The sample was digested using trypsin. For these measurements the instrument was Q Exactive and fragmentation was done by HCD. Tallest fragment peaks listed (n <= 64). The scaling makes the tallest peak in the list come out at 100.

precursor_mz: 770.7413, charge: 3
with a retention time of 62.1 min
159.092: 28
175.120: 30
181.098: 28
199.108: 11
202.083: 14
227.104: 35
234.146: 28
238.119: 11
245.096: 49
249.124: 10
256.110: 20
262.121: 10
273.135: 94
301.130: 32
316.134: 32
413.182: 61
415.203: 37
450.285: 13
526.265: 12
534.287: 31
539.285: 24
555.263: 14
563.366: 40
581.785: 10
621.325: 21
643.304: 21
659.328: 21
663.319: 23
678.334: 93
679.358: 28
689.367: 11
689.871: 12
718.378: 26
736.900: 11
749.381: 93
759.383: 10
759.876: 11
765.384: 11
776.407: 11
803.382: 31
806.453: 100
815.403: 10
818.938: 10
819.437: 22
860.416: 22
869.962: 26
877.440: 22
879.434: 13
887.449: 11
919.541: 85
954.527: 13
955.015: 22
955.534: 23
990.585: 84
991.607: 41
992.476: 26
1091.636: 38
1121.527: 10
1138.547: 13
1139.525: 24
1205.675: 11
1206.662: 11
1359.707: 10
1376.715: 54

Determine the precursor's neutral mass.
2309.202 Da. Working: subtract the proton mass 1.00728 from the m/z, then multiply by 3.

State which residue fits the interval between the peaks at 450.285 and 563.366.
The spacing comes out at 113.081. That corresponds to leucine or isoleucine (L/I), residue mass 113.084.

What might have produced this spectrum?
GTPM[Oxidation]AVTFIGNNTAIQDLFKR (very high)

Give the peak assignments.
{"175.120": "y1", "450.285": "y3", "563.366": "y4", "806.453": "y6", "919.541": "y7", "990.585": "y8", "1091.636": "y9", "1205.675": "y10", "1376.715": "y12", "818.938": "y14 2+", "954.527": "y17 2+", "1359.707": "y12-NH3", "736.900": "y13-NH3 2+", "238.119": "b3-H2O", "555.263": "b6-H2O", "803.382": "b8-H2O", "316.134": "internal-PM[Oxidation]A", "415.203": "internal-PM[Oxidation]AV", "663.319": "internal-PM[Oxidation]AVTF"}

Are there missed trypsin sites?
missed=1; after K20.